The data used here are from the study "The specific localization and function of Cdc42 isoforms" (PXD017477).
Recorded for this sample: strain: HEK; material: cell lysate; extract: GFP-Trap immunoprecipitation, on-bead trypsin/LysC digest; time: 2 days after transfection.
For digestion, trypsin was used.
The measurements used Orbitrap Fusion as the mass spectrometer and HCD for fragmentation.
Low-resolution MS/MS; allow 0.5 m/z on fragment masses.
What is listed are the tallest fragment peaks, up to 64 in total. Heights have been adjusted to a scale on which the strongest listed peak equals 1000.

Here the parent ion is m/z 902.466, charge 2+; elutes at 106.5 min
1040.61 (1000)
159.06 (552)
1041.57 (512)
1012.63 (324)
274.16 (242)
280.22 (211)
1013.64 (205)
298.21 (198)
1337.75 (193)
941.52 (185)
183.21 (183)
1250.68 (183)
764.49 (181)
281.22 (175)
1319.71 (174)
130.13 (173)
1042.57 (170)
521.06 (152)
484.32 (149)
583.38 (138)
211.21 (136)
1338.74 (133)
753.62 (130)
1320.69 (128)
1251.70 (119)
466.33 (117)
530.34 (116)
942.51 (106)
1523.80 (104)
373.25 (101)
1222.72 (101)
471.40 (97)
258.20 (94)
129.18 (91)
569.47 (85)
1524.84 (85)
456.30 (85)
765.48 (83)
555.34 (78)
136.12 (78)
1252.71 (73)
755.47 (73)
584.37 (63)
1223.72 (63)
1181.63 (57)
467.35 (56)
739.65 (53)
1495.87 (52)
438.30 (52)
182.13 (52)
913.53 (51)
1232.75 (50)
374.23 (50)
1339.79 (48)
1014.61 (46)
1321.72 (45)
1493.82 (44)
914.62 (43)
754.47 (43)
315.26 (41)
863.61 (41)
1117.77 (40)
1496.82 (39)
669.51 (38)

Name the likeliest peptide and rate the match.
LRMEPQWVPISWVY (0.99)

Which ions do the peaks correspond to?
Y immonium 136.12; W immonium 159.06; y1 182.13; y2 281.22; a3 373.25; b7^2+ 471.40; b8^2+ 521.06; b4 530.34; b9^2+ 569.47; b11^2+ 669.51; b6 755.47; y6 764.49; y6 isotope 765.48; y7 863.61; a7 913.53; b7 941.52; b7 isotope 942.51; a8 1012.63; b8 1040.61; b8 isotope 1041.57; a10 1222.72; b10-H2O 1232.75; b10 1250.68; b10 isotope 1251.70; b11-H2O 1319.71; b11 1337.75; b11 isotope 1338.74; a12 1495.87; b12 1523.80; b12 isotope 1524.84

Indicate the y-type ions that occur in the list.
y1, y2, y6 and y7.

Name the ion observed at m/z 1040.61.
The annotation at m/z 1040.61 is b8, which stands for the first 8 residues (LRMEPQWV), charge 1+.

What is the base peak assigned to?
The signal at m/z 1040.61 is annotated b8: the first 8 residues (LRMEPQWV), charge 1+.

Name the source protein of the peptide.
Protein PALS2 (PALS2, Q9NZW5), residues 527 to 540.